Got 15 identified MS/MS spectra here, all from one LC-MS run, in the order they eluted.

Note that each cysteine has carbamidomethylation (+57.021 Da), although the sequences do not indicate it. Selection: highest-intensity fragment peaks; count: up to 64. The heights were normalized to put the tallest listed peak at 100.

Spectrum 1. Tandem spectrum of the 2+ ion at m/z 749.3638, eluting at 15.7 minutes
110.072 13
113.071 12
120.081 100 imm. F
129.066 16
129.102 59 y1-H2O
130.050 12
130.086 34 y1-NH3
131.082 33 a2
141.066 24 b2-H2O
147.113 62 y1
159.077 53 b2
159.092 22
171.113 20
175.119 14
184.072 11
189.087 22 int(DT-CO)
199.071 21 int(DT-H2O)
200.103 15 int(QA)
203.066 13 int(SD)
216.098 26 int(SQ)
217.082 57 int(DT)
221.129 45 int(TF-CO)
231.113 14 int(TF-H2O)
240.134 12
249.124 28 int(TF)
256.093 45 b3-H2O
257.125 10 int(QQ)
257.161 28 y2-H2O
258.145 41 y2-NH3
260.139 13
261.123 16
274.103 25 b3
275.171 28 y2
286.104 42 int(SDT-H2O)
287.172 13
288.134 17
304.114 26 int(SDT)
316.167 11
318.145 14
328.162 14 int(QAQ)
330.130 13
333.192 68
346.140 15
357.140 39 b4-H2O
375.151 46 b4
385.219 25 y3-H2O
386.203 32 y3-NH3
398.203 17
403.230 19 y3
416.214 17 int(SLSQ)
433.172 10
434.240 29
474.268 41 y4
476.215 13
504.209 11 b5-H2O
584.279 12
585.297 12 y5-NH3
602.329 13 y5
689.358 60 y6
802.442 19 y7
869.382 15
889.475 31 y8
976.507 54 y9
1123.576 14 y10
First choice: ASDTFSSLSQAQQK
Reliability: confident
Competing matches: -
PTMs: none | Molecular formula: C62H100N18O25

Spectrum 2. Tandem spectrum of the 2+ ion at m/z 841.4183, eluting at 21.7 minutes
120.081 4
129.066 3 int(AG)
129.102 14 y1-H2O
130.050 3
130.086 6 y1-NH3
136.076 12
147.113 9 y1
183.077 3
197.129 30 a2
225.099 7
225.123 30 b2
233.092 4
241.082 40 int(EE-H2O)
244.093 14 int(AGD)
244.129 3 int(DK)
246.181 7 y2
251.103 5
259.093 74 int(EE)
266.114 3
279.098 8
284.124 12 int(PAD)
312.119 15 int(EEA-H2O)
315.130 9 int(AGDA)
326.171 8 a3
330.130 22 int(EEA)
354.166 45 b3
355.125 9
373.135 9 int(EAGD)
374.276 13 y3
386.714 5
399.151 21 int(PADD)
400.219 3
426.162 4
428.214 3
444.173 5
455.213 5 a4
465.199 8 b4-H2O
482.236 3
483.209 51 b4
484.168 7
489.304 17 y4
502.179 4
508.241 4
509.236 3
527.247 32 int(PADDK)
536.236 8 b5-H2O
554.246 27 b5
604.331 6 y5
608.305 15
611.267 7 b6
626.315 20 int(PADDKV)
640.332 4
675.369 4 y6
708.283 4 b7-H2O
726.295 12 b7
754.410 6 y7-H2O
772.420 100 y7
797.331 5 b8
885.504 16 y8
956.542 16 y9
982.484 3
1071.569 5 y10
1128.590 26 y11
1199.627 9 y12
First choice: [Gln->pyro-Glu]-QIEEAGDALPADDKVK
Reliability: confident
Competing matches: -
PTMs: cyclisation to pyroglutamate on the N-terminus | Molecular formula: C72H116N18O28 | Species: Vibrio anguillarum

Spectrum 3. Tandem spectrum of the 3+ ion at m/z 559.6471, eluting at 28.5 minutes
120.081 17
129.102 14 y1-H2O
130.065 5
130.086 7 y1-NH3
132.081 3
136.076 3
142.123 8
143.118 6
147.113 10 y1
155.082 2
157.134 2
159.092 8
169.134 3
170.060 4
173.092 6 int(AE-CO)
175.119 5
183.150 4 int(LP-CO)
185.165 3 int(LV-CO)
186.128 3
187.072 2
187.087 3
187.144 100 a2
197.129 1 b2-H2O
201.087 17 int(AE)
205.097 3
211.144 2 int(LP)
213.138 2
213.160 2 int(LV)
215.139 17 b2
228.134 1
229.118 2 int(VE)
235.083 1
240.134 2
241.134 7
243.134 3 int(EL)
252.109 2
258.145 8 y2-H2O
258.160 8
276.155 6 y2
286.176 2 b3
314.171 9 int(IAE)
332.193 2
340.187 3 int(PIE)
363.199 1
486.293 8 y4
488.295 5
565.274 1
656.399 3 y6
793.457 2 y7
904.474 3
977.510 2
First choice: TIAELVEQHGLPIEK
Reliability: confident
Competing matches: -
PTMs: none | Molecular formula: C75H125N19O24 | Species: Vibrio anguillarum

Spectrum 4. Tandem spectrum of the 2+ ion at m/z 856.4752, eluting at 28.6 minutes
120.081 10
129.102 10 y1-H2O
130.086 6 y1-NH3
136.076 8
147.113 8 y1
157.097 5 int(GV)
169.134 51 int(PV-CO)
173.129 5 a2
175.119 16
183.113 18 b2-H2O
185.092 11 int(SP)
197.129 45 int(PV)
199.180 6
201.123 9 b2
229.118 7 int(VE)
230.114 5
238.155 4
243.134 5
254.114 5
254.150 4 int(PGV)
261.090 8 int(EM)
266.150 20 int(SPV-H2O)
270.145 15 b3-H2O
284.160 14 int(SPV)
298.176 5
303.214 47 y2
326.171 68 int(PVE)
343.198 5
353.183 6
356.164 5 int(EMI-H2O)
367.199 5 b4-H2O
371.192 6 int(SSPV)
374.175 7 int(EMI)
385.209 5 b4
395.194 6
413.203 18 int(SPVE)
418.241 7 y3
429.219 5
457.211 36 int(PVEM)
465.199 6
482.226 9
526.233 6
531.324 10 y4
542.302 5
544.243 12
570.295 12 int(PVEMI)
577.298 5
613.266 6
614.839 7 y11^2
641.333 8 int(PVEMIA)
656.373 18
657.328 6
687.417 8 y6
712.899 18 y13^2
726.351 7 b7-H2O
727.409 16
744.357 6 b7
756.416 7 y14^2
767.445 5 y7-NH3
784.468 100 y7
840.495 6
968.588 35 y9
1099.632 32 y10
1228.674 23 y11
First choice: LSSPVEMIAPGVIDRK
Reliability: confident
Competing matches: -
PTMs: none | Molecular formula: C75H130N20O23S | Species: Vibrio anguillarum

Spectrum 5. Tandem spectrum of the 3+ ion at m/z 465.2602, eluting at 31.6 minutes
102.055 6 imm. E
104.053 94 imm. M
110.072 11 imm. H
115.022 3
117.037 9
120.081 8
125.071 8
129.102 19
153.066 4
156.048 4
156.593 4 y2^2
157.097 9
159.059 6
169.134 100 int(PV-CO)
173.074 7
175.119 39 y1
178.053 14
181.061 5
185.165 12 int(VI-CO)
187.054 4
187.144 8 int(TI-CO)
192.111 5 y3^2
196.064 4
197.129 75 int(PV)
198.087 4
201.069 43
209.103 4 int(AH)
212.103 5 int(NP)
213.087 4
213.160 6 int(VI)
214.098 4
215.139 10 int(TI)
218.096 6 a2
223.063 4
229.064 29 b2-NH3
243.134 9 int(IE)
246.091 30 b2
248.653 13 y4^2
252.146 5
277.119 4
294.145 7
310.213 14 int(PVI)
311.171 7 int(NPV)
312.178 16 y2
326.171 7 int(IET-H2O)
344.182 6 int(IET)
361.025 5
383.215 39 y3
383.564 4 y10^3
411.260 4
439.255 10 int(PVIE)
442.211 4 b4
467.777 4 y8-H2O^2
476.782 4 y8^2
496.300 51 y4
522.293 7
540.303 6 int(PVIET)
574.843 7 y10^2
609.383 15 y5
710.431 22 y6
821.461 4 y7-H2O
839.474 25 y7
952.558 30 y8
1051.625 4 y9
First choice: MNPVIETILAHR
Reliability: confident
Competing matches: -
PTMs: none | Molecular formula: C61H104N18O17S

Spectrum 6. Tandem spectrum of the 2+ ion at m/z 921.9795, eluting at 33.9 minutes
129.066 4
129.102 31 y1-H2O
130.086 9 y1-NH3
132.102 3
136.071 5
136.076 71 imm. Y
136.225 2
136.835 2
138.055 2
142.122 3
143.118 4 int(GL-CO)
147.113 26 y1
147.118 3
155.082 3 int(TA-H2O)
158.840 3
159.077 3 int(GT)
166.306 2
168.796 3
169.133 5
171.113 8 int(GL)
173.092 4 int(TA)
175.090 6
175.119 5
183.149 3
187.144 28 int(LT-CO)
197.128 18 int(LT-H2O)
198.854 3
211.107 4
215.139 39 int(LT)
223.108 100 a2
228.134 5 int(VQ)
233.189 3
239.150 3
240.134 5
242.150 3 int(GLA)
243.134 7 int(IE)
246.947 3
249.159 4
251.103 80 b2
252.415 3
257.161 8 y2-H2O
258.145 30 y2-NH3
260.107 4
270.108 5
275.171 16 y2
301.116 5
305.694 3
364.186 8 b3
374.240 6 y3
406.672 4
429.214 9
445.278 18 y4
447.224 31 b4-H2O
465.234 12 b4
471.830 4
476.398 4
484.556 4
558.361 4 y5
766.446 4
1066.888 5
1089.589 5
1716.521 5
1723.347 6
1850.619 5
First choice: SYLTIEGTAEYGLAVQK
Reliability: confident
Competing matches: -
PTMs: none | Molecular formula: C83H131N19O28

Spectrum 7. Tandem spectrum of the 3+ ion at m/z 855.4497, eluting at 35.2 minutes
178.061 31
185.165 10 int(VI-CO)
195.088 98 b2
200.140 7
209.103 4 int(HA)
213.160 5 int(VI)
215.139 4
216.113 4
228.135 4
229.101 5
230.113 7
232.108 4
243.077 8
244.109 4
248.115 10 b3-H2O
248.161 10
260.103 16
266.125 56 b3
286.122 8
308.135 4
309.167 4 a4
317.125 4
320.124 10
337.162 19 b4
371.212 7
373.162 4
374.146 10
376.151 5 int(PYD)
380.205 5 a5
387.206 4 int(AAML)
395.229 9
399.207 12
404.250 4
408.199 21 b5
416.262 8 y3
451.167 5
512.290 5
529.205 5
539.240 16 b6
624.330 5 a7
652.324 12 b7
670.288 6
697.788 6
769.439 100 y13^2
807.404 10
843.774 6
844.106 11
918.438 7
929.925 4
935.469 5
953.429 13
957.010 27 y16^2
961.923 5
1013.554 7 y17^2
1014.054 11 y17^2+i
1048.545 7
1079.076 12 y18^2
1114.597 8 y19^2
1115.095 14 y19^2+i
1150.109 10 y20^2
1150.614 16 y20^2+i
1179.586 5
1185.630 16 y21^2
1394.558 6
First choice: GHAAAMLPYDPARDEVVIIEQIR
Reliability: probable
Competing matches: -
PTMs: none | Molecular formula: C113H182N32O34S

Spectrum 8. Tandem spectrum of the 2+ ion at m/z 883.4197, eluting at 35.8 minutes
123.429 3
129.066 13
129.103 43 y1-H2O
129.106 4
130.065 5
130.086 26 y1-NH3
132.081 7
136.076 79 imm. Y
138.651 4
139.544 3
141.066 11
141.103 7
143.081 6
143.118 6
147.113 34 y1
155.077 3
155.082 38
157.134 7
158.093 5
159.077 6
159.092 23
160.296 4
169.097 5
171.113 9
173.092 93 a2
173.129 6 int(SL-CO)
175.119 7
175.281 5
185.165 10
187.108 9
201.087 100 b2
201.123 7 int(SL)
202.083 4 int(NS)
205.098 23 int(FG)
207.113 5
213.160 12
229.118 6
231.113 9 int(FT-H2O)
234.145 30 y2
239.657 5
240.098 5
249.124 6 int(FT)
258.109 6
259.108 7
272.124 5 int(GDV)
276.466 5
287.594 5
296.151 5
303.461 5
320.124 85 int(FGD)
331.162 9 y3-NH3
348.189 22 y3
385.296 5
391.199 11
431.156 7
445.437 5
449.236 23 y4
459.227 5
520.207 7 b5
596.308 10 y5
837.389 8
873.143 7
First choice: AEFGDVYSTSLFTNSK
Reliability: probable
Competing matches: -
PTMs: none | Molecular formula: C79H116N18O28 | Species: Vibrio anguillarum

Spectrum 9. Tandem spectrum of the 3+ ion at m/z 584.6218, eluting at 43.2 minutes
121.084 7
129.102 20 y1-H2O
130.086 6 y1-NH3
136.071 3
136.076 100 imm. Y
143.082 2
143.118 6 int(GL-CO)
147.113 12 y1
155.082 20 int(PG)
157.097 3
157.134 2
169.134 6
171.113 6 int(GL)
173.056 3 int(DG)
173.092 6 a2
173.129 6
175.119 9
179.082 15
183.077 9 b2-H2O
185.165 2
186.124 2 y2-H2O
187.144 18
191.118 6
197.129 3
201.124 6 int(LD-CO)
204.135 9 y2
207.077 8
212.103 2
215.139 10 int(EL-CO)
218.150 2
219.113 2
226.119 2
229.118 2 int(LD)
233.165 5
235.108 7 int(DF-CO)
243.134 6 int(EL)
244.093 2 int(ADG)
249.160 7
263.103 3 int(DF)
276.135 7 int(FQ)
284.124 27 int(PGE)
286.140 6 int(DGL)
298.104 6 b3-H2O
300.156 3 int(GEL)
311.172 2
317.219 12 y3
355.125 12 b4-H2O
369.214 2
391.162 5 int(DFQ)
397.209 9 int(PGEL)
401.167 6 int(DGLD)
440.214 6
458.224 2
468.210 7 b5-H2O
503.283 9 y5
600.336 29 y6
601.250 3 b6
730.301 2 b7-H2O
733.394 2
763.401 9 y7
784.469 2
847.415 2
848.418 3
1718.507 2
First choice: EADGLDFQLYPGELGK
Reliability: probable
Competing matches: -
PTMs: none | Molecular formula: C79H118N18O27 | Species: Vibrio anguillarum

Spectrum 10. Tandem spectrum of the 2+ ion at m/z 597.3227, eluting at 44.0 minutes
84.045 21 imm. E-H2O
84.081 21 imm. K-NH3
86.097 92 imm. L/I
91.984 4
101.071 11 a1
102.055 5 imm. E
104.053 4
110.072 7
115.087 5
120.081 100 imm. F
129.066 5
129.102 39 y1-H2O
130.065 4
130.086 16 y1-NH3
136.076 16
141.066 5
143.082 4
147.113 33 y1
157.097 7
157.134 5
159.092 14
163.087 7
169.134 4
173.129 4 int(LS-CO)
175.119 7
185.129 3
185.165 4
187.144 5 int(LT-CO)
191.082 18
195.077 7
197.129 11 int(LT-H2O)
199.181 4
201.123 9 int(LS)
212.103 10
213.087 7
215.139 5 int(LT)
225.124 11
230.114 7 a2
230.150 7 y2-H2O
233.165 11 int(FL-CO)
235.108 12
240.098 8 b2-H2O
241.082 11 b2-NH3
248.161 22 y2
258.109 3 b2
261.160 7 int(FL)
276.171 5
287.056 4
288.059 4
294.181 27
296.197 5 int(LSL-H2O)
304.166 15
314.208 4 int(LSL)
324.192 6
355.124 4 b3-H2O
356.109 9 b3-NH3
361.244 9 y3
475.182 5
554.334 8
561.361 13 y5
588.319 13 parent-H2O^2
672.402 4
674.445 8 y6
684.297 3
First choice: QEDFLSLLTK
Reliability: probable
Competing matches: -
PTMs: none | Molecular formula: C54H88N12O18 | Species: Vibrio anguillarum

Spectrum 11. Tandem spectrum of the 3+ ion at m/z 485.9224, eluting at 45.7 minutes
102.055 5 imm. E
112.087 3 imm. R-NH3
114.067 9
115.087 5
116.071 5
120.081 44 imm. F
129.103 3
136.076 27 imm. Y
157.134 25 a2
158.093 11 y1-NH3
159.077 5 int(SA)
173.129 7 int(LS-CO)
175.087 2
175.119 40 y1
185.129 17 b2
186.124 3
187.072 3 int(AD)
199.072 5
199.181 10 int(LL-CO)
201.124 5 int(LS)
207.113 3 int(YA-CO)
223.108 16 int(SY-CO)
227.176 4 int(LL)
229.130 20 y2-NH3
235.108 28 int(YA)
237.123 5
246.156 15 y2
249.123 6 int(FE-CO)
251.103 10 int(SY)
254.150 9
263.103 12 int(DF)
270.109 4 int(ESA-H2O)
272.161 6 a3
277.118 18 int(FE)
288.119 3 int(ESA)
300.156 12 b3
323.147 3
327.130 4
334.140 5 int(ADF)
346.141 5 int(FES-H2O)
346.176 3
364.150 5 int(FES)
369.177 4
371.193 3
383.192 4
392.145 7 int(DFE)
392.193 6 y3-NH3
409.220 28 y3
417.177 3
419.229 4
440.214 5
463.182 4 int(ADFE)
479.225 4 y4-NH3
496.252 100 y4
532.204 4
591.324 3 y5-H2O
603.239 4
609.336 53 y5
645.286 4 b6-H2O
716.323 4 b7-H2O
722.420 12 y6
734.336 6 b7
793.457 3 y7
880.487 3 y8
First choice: LADFESALLSYAR
Reliability: confident
Competing matches: -
PTMs: none | Molecular formula: C66H102N16O21 | Species: Vibrio anguillarum

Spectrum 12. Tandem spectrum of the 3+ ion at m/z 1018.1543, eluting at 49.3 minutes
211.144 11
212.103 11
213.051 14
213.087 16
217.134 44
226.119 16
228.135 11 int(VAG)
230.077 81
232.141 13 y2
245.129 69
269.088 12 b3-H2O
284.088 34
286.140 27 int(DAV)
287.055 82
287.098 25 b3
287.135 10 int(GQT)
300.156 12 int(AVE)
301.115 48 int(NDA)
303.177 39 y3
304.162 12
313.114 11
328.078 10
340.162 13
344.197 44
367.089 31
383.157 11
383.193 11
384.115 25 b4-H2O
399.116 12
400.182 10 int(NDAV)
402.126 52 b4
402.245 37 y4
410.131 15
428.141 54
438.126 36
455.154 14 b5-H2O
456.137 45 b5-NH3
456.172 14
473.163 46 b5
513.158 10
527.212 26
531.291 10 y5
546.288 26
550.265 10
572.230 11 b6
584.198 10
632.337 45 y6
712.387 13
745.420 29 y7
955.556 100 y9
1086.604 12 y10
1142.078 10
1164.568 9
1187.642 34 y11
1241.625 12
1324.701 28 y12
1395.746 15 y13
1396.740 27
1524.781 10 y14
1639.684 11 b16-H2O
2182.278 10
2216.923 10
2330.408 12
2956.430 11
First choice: GDNDAVEAGQTVANWEAHTMPIITEVAGR
Reliability: confident
Competing matches: -
PTMs: none | Molecular formula: C129H202N38O46S | Species: Vibrio anguillarum

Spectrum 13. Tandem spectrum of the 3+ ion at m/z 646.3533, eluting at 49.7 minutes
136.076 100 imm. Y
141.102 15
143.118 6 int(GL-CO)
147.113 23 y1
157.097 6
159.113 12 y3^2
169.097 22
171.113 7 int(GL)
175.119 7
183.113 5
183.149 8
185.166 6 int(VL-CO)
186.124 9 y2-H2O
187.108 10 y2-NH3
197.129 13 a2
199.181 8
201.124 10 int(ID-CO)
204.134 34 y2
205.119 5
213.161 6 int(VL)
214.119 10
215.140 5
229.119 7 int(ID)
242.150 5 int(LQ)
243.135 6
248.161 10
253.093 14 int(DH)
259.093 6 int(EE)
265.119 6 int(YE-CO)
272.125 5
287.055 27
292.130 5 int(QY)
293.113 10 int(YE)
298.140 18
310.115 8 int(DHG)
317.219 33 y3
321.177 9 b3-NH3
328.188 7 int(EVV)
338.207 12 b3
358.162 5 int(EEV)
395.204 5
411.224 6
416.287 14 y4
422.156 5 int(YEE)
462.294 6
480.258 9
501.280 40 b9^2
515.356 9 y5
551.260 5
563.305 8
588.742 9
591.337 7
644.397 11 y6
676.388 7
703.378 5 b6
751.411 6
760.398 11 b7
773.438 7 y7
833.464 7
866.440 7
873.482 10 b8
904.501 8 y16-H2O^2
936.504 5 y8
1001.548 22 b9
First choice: [Gln->pyro-Glu]-QLLIDHGLQYEEVVLGK
Reliability: confident
Competing matches: -
PTMs: cyclisation to pyroglutamate on the N-terminus | Molecular formula: C89H141N21O27

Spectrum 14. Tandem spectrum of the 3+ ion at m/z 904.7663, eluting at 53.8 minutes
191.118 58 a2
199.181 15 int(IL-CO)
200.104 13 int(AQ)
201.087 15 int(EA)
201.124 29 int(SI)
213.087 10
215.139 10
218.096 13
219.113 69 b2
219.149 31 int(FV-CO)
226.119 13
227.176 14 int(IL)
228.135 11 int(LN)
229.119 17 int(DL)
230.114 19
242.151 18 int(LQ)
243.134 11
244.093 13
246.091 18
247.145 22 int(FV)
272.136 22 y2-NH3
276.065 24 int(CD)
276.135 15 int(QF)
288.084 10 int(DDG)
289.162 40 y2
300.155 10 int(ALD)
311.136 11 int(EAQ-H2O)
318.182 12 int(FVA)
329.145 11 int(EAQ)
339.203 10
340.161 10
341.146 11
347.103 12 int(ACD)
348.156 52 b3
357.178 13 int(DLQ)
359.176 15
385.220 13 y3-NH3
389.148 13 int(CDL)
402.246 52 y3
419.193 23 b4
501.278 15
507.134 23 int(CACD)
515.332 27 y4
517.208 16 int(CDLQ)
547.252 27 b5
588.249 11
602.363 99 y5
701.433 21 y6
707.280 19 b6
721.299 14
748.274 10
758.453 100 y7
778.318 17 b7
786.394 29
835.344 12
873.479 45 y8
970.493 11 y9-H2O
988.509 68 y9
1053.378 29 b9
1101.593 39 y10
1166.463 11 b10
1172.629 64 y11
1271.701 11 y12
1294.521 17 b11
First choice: AFEAQCACDLQFVALDDGVSILNR
Reliability: confident
Competing matches: -
PTMs: only the fixed ones | Molecular formula: C116H182N32O39S2

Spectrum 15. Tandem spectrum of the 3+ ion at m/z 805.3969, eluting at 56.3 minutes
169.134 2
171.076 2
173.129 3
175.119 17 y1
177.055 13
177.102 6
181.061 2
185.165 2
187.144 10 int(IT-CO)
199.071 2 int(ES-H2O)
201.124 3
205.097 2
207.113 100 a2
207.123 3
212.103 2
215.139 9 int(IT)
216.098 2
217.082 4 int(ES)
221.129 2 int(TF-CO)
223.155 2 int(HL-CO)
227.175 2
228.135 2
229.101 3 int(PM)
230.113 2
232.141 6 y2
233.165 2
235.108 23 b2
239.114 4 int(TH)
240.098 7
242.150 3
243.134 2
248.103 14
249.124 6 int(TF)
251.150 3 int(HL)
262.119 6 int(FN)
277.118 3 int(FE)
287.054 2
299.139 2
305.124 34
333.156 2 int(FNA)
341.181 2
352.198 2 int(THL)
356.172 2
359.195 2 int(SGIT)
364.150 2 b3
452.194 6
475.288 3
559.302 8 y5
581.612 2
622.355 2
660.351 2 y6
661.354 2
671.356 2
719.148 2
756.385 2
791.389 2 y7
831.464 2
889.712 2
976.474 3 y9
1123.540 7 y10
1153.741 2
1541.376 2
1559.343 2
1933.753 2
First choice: SFESGITFATHLFNAMTPMVGR
Reliability: probable
Competing matches: -
PTMs: none | Molecular formula: C108H164N28O31S2

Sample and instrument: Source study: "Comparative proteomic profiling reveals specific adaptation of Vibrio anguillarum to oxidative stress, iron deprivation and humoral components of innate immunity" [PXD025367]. The sample material stems from Vibrio anguillarum. Proteins were cut into peptides with trypsin. Spectra were recorded on Q Exactive using HCD fragmentation.